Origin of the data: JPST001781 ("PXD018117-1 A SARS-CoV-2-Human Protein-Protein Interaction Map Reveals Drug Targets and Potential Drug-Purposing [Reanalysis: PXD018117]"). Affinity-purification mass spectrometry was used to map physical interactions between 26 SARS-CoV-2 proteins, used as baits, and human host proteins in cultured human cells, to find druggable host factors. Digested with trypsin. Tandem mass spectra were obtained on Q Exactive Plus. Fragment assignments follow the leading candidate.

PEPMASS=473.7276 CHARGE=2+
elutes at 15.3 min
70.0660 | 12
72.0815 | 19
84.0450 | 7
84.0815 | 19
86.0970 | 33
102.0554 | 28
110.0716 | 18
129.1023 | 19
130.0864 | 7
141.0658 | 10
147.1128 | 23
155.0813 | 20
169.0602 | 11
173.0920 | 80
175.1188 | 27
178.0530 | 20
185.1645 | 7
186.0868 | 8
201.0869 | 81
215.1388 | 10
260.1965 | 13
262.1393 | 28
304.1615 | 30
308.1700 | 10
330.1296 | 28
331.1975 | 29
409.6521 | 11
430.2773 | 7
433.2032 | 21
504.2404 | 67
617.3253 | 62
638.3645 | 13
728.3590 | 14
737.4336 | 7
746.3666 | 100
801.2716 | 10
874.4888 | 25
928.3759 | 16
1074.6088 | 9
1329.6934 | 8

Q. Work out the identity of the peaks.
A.
- y1 +R, 175.1188
- y2 +E, 304.1615
- y3 +E, 433.2032
- y4 +A, 504.2404
- y5 +L, 617.3253
- y6 +E, 746.3666
- b2 +AE, 201.0869
- b3 +E, 330.1296
- y6-H2O, 728.3590
- a2, 173.0920
- E-H2O immonium, 84.0450
- L/I immonium, 86.0970
- E immonium, 102.0554

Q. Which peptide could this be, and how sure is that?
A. AEELAEER
Estimated confidence: 99%